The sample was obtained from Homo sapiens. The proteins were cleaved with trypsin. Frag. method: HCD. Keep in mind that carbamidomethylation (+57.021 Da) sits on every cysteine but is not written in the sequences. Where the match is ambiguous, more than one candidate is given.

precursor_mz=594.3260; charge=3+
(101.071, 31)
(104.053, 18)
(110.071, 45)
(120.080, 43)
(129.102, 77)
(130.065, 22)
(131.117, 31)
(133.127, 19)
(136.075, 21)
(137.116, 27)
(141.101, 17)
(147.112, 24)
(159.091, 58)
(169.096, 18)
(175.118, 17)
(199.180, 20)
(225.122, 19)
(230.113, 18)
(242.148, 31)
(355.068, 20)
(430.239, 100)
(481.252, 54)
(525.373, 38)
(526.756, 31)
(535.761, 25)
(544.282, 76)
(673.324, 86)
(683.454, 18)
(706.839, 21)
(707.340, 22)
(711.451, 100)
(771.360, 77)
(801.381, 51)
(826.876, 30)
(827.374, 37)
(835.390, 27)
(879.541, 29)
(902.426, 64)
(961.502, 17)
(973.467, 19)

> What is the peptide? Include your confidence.
#1 KLLGLWPATQENPSAR	secure

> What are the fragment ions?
[(101.071, "immonium Q"), (141.101, "internal-PA-CO"), (159.091, "immonium W"), (169.096, "internal-PA"), (175.118, "y1"), (230.113, "internal-TQ"), (430.239, "y4"), (525.373, "b5"), (526.756, "y10-H2O^2"), (535.761, "y10^2"), (544.282, "y5"), (673.324, "y6"), (683.454, "a6"), (711.451, "b6"), (801.381, "y7"), (879.541, "b8"), (902.426, "y8"), (973.467, "y9")]

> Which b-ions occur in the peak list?
b5, b6 and b8.

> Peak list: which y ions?
y1, y4, y5, y6, y7, y8, y9 and y10.